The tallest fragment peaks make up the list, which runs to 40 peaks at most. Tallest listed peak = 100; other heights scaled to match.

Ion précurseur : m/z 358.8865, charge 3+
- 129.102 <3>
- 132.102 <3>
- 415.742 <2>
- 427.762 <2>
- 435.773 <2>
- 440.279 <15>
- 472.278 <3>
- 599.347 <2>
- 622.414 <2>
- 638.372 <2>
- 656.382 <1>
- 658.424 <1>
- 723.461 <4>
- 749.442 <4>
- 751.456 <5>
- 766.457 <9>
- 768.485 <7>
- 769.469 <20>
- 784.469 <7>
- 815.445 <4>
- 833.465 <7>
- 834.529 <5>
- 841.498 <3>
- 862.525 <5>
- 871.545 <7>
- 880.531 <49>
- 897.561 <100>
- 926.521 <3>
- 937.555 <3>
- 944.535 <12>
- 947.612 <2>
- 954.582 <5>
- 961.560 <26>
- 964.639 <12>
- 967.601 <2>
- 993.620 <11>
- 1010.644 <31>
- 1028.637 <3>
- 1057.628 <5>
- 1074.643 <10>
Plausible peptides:
  IM[+15.9949]RLREKL | 90%
Mass error: -0.2 ppm; Share of listed intensity explained: 41%; Bond coverage: 3 of 7; Protein match: Vimentin (VIM, P08670); Location: 182-189; Species: Homo sapiens; Neutral mass: 1073.638 Da
Explained peaks:
132.102 y1
658.424 y5
961.560 y7
472.278 b7++
897.561 y7-CH4SO
944.535 y7-NH3
622.414 b5-CH4SO
751.456 b6-CH4SO
926.521 b7-NH3
1074.643 precursor

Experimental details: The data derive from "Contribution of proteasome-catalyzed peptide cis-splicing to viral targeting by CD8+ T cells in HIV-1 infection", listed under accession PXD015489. The sample derives from Homo sapiens. Sample details: strain: C8166; material: T cell line cells; treatment: uninfected; extract: HLA class I-bound peptides (W6/32 immunoprecipitation). Was there a digestion step? No, the peptides were measured without protease treatment. What were the spectra measured on? Orbitrap Fusion Lumos.